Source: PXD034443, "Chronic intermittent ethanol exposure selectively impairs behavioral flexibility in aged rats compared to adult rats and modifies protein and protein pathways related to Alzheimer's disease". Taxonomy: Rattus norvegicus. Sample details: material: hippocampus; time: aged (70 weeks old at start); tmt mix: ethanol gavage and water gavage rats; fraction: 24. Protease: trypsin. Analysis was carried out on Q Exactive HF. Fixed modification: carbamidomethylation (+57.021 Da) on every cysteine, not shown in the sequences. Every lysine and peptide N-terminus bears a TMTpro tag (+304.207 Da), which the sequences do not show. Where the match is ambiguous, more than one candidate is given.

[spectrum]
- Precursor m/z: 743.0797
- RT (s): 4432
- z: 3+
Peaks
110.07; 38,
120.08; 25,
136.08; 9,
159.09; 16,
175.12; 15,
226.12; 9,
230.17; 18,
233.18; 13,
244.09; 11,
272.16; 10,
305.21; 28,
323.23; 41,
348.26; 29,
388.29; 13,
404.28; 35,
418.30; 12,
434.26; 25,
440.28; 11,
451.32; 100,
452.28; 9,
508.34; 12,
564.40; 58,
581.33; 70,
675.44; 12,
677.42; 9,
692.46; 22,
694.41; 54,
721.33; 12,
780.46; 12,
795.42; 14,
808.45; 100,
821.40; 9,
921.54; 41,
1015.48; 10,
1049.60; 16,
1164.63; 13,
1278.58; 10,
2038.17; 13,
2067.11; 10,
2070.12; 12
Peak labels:
451.32: y1
564.40: y2
692.46: y3
434.26: b1
581.33: b2
694.41: b3
808.45: b4
921.54: b5
1049.60: b6
1164.63: b7
675.44: y3-NH3
780.46: a4
244.09: int. QD
120.08: imm(F)
305.21: cleaved tag
Rank 1: EFLNLQDENQQLK 99%
Intensity explained: 60% | Bonds covered: 10 of 12 | Protein match: RUN and FYVE domain containing 2 (Rufy2, A0A0G2K4D6)